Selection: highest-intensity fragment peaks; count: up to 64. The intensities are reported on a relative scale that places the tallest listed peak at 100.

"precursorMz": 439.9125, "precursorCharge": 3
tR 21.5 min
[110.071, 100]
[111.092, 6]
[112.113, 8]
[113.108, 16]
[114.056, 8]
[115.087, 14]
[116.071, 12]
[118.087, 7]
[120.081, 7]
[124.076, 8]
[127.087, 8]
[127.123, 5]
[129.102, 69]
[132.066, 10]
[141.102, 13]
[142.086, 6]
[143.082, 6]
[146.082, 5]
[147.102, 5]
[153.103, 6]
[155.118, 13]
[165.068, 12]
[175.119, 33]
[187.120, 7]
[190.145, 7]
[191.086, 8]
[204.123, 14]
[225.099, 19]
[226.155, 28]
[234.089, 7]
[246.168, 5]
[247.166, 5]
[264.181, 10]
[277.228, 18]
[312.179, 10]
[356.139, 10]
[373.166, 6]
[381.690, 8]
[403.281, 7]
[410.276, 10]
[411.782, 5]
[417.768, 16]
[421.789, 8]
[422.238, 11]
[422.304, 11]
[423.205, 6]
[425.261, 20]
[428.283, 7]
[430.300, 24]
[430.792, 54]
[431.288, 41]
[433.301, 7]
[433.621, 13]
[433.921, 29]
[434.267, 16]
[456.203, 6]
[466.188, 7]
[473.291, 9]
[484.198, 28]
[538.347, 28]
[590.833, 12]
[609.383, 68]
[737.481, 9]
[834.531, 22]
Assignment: HSMQPKALIHR (99%)
PTMs: none | Molecular formula: C57H96N20O14S | Monoisotopic mass: 1316.7136 Da | Mass error: +1.6 ppm | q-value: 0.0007 | Protein match: Mitogen-activated protein kinase kinase kinase 7 (MAP3K7, O43318) | Position in protein: 145-155 | Species: Homo sapiens | Precursor neutral mass: 1316.716 Da | Order not shown by the fragments: none
Annotation:
- Imm-H, 110.071
- y1+, 175.119
- b2+, 225.099
- int(PK), 226.155
- b4-NH3++, 234.089
- y2+, 312.179
- b3+, 356.139
- b7-H2O++, 381.690
- int(PKAL), 410.276
- y7++, 417.768
- y3+, 425.261
- a4+, 456.203
- b4-H2O+, 466.188
- y8-NH3++, 473.291
- b4+, 484.198
- y4+, 538.347
- y10++, 590.833
- y5+, 609.383
- y6+, 737.481
- y7+, 834.531

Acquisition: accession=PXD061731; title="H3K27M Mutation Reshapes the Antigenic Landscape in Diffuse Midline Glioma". Species: Homo sapiens. The study asks how the H3K27M histone mutation shapes HLA class I peptide presentation in paediatric diffuse midline glioma. Patient-derived H3K27M-mutant cell lines and isogenic lines with the mutant allele knocked out were profiled by immunopeptidomics, basal and after IFN-gamma stimulation. This subset holds the untreated BT245 parental and knockout samples, each as two acetonitrile fraction pools. Experimental condition: strain: BT245; material: cells; genotype: H3K27M knockout (mutant H3F3A allele disrupted); health: diffuse midline glioma, H3K27-altered; treatment: untreated; medium: tumour stem medium; extract: HLA class I immunoprecipitation (W6/32). Digestion protocol: none (no protease). Fragmentation by HCD; spectra measured on Orbitrap Exploris 480.